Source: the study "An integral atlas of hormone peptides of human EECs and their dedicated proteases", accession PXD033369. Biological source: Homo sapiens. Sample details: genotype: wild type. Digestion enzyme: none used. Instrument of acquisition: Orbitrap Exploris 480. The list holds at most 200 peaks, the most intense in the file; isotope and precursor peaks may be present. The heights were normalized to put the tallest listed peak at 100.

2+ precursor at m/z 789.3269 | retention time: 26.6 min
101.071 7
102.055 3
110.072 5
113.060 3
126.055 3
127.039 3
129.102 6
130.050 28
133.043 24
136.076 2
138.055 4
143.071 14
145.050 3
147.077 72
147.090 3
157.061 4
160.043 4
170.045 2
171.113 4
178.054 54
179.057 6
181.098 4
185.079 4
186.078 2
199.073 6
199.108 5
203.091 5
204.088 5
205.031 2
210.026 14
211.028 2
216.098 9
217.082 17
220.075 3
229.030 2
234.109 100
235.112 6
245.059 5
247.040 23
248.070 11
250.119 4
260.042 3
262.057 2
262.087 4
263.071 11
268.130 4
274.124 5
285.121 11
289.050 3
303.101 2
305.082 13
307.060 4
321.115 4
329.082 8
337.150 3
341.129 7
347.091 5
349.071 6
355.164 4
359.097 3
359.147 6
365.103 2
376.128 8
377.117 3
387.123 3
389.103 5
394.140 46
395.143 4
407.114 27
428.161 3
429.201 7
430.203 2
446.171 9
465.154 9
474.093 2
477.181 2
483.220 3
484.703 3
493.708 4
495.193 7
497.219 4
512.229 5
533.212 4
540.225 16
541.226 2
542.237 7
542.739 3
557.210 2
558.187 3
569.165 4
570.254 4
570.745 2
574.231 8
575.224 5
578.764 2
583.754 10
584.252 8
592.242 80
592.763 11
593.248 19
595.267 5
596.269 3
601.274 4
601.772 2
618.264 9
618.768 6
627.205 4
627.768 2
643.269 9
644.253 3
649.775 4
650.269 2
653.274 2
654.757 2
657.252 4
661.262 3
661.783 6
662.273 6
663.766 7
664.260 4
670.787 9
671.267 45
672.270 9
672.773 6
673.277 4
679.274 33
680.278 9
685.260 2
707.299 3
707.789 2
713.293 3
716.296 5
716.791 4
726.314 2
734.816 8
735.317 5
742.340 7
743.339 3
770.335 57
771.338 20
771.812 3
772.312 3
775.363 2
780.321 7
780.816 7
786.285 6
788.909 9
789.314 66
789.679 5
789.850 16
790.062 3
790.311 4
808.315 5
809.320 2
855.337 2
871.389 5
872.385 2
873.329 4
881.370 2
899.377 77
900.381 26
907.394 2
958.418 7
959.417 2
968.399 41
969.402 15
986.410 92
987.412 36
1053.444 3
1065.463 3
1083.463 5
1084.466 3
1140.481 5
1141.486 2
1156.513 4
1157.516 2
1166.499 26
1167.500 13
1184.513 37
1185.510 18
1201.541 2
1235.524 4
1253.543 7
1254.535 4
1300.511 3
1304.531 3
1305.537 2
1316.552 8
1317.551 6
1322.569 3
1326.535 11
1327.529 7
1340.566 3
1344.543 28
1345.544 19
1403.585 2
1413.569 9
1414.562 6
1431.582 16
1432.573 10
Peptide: IC(+57.02)EHMVESPTC(+57.02)SQ (confidence 99%)
Mods: carbamidomethylation on C2 and carbamidomethylation on C11
Chemical formula: C62H100N18O24S3
Bonds covered: 10 of 12
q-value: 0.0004
Protein match: Serine protease inhibitor Kazal-type 4 (SPINK4, O60575)
Organism: Homo sapiens
Precursor neutral mass: 1576.639 Da
Residues the ladder does not order: I1-C2, E3-H4
Assigned peaks:
m/z 147.077: y1 +Q
m/z 234.109: y2 +S
m/z 394.140: y3 +C(+57.02)
m/z 495.193: y4 +T
m/z 592.242: y5 +P
m/z 679.274: y6 +S
m/z 808.315: y7 +E
m/z 1304.531: y11
m/z 274.124: b2 +IC(+57.02)
m/z 540.225: b4 +EH
m/z 671.267: b5 +M
m/z 770.335: b6 +V
m/z 899.377: b7 +E
m/z 986.410: b8 +S
m/z 493.708: b8^2
m/z 1083.463: b9 +P
m/z 542.237: b9^2
m/z 1184.513: b10 +T
m/z 592.763: b10^2
m/z 1344.543: b11 +C(+57.02)
m/z 1431.582: b12 +S
m/z 716.296: b12^2
m/z 130.050: y1-17
m/z 216.098: y2-18
m/z 217.082: y2-17
m/z 376.128: y3-18
m/z 377.117: y3-17
m/z 477.181: y4-18
m/z 574.231: y5-18
m/z 661.262: y6-18
m/z 644.253: y11-17^2
m/z 881.370: b7-18
m/z 968.399: b8-18
m/z 484.703: b8-18^2
m/z 1166.499: b10-18
m/z 583.754: b10-18^2
m/z 1326.535: b11-18
m/z 663.766: b11-18^2
m/z 1413.569: b12-18
m/z 512.229: a4
m/z 643.269: a5
m/z 742.340: a6
m/z 871.389: a7
m/z 958.418: a8
m/z 1156.513: a10
m/z 1316.552: a11
m/z 1403.585: a12
m/z 780.321: precursor-18^2
m/z 171.113: internal PT-28
m/z 181.098: internal PT-18
m/z 199.108: internal PT
m/z 220.075: internal C(+57.02)S-28
m/z 248.070: internal C(+57.02)S
m/z 262.087: internal TC(+57.02)
m/z 446.171: internal SPTC(+57.02)
m/z 497.219: internal EHMV
m/z 101.071: imm Q
m/z 102.055: imm E
m/z 110.072: imm H
m/z 133.043: imm C(cam)
m/z 235.112: y2 isotope
m/z 395.143: y3 isotope
m/z 541.226: b4 isotope
m/z 542.739: b9^2 isotope
m/z 584.252: b10-18^2 isotope
m/z 593.248: y5 isotope
m/z 672.270: b5 isotope
m/z 673.277: b5 2nd isotope
m/z 680.278: y6 isotope
m/z 716.791: b12^2 isotope
m/z 743.339: a6 isotope
m/z 771.338: b6 isotope
m/z 780.816: precursor-18^2 isotope
m/z 809.320: y7 isotope
m/z 872.385: a7 isotope
m/z 900.381: b7 isotope
m/z 959.417: a8 isotope
m/z 969.402: b8-18 isotope
m/z 987.412: b8 isotope
m/z 1084.466: b9 isotope
m/z 1157.516: a10 isotope
m/z 1167.500: b10-18 isotope
m/z 1185.510: b10 isotope
m/z 1305.537: y11 isotope
m/z 1317.551: a11 isotope
m/z 1327.529: b11-18 isotope
m/z 1345.544: b11 isotope
m/z 1414.562: b12-18 isotope
m/z 1432.573: b12 isotope